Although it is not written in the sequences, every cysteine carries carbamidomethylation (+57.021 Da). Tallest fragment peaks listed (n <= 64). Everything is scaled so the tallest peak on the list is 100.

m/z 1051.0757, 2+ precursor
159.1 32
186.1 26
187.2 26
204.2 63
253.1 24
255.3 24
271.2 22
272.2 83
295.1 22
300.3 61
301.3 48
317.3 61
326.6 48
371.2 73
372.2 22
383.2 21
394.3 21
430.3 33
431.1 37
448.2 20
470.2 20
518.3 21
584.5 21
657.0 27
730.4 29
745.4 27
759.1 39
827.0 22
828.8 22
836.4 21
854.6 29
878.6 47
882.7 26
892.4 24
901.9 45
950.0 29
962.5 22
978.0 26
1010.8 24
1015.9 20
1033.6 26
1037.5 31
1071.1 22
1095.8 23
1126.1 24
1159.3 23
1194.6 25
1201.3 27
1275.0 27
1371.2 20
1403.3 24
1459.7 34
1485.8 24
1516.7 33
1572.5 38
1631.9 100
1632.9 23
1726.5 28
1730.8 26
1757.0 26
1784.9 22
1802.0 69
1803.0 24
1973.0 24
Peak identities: 204.2 = y2+ +GK; 317.3 = y3+ +L; 430.3 = y4+ +L; 854.6 = y8+; 1010.8 = y9+ +R; 1516.7 = y13+; 759.1 = y13++; 1631.9 = y14+ +D; 1802.0 = y16+ +AV; 901.9 = y16++; 300.3 = b2+ +WL; 371.2 = b3+ +A; 470.2 = b4+ +V; 1459.7 = b12+; 1784.9 = b15+ +IVL; 186.1 = y2-H2O+; 730.4 = b6-H2O+; 272.2 = a2+; 1757.0 = a15+; 836.4 = b14++ or y8-H2O+; 372.2 = b3+ iso1; 1632.9 = y14+ iso1; 1803.0 = y16+ iso1
Ranking:
1) WLAVDYEN[Deamidated]VRPDIVLLGK	moderate, 70%
2) anything else	very weak, 30%
Observed mass: 2100.137 Da

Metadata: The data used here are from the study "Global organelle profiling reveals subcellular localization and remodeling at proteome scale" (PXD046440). Organisms in this study: Homo sapiens and Human coronavirus OC43. The sample was digested using trypsin. Run on Orbitrap Fusion Lumos, fragmented with HCD. Low-resolution MS/MS; allow 0.5 m/z on fragment masses.